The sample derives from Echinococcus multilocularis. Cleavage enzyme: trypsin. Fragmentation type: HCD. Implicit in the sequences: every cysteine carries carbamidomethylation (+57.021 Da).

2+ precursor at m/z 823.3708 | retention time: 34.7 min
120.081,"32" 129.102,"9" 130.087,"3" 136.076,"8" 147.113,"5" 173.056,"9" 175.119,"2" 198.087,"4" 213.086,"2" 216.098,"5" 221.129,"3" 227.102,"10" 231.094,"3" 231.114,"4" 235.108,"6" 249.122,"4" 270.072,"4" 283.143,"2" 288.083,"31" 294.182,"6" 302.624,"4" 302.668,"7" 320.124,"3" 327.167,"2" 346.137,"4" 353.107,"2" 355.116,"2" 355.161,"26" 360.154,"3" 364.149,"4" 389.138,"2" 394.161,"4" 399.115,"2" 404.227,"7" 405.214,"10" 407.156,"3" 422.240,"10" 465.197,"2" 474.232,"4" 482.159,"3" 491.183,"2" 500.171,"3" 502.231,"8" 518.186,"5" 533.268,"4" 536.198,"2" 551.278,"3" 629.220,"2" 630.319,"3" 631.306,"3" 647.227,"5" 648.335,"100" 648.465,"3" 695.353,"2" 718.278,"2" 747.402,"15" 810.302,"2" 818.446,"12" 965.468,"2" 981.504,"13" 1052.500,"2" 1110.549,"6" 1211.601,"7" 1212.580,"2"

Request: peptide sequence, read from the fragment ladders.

The precursor at m/z 823.3708 with charge 2+ has a neutral mass of 1644.727 Da.

Starting from water plus a proton (19.018), the y series reads from the C-terminus:
y1 147.113: +128.095 = K
y2 294.182: +147.069 = F
y3 422.240: +128.058 = Q
y4 551.278: +129.038 = E
y5 648.335: +97.057 = P
y6 747.402: +99.067 = V
y7 818.446: +71.044 = A
y8 981.504: +163.058 = Y
y9 1110.549: +129.045 = E
y10 1211.601: +101.052 = T
Delta mass, final y ion to intact peptide (MH+): 434.13 = an unassigned stretch

b series, read from the N-terminus, beginning at a proton (1.007):
b2 173.056: +172.049 = a gap (could be D + G, in either order)
b3 288.083: +115.027 = D
b5 536.198: +248.115 = a gap (could be F + T, in either order)

From b 288.083, y 1211.601 and the neutral mass: 147.06 = F

Sequence with mass gaps: [172.049 Da]DFTEYAVPEQFK.

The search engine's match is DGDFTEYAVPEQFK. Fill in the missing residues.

DG weighs 172.048, for the gap of 172.049.
Total: 1644.731 Da calculated, 1644.727 Da from the precursor.

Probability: 0.99
Peak identities: 648.335 -> y5 | 120.081 -> imm F | 288.083 -> b3 | 355.161 -> internal-PEQ | 747.402 -> y6 | 981.504 -> y8 | 818.446 -> y7 | 422.240 -> y3 | 405.214 -> y3-NH3 | 227.102 -> internal-PE | 129.102 -> y1-H2O | 173.056 -> b2 | 502.231 -> internal-PEQF | 136.076 -> imm Y | 1211.601 -> y10 | 404.227 -> y3-H2O | 294.182 -> y2 | 1110.549 -> y9 | 235.108 -> internal-YA | 147.113 -> y1 | 518.186 -> b5-H2O | 647.227 -> b6-H2O | 346.137 -> internal-DFT-H2O | 270.072 -> b3-H2O | 231.114 -> internal-FT-H2O | 364.149 -> internal-DFT | 249.122 -> internal-FT | 394.161 -> internal-TEY | 533.268 -> y4-H2O | 551.278 -> y4 | 320.124 -> internal-GDF | 631.306 -> y5-NH3 | 221.129 -> internal-FT-CO | 130.087 -> y1-NH3 | 630.319 -> y5-H2O | 465.197 -> internal-TEYA | 536.198 -> b5 | 810.302 -> b7-H2O